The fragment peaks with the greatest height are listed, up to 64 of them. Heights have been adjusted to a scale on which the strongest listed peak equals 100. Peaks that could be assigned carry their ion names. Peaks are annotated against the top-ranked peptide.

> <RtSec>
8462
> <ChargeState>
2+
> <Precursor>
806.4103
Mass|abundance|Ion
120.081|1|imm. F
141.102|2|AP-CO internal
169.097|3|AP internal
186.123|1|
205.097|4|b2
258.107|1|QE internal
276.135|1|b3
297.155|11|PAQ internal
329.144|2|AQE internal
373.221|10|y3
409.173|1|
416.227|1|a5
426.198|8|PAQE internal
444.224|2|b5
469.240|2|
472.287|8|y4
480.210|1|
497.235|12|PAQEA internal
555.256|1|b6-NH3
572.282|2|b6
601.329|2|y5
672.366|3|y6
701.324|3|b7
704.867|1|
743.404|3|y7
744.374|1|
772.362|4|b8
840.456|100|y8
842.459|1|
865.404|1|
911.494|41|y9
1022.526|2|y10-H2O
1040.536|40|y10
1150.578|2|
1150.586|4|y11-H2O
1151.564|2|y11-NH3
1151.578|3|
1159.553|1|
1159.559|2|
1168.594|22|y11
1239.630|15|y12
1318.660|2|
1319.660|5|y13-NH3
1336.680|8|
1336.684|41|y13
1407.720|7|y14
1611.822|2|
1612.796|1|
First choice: FGAPAQEAPAAEVPTR
Match probability: 0.99
Modified residues: none
Elemental formula: C71H110N20O23
Calculated mass: 1610.8053 Da
Matched intensity: 92%
Source protein: Metal-sulfur cluster biosynthetic enzyme (APY09_07445, A0A0V8RQS7)
Protein positions: 15-30
Taxon: Schaalia odontolytica
Precursor neutral mass: 1610.806 Da
Order not shown by the fragments: F1-G2, P14-R16

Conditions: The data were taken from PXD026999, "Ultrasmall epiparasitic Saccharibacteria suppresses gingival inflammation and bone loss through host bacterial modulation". Species of origin: Schaalia odontolytica. The study asks how association with the ultrasmall epibiont Saccharibacteria (TM7) changes its host bacterium Schaalia odontolytica XH001 and its ability to induce periodontal inflammation. Cell wall proteomes of XH001 cultures with and without the TM7 epibiont (5 biological replicates each) were compared by nanoLC-MS/MS. Sample details: material: cell wall; medium: brain heart infusion (BHI) broth; time: 24 h growth; extract: mutanolysin-released cell wall proteins. Enzyme: trypsin. The data come from Orbitrap Fusion.